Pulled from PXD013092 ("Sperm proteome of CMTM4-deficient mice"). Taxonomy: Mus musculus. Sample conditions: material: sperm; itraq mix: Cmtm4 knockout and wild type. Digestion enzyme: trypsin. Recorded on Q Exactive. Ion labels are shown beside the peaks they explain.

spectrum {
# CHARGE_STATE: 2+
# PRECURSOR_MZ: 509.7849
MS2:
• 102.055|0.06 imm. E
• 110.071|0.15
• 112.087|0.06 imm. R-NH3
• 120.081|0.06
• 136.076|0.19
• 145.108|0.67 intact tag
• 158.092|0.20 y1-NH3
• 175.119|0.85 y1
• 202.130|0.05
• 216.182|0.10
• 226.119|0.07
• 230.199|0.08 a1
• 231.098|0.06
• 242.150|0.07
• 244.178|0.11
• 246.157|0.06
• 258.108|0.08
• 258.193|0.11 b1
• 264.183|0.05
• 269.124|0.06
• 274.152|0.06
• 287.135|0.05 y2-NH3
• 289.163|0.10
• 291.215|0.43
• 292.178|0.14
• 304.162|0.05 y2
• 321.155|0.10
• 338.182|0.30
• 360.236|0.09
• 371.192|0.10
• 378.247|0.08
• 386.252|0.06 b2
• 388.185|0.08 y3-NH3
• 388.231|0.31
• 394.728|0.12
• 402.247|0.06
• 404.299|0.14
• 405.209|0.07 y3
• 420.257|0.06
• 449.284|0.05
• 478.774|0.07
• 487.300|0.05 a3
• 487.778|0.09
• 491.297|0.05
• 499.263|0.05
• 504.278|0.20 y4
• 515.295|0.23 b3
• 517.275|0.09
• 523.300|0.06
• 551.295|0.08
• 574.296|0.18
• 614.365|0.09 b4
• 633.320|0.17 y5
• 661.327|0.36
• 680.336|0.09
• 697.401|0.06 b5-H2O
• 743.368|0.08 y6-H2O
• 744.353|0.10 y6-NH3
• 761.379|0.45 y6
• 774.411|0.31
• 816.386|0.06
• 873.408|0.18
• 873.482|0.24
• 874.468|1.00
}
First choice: (itraq4)-LQEVTER
Confidence: 99%
Other candidates: none
Theoretical neutral mass: 1017.5577 Da | Precursor error: -2.4 ppm | Intensity explained: 38% | Bonds covered: 6 of 6 | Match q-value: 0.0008 | Source protein: Dynein, axonemal, heavy chain 6 (Dnah6, E9Q0B6) | Precursor neutral mass: 1017.555 Da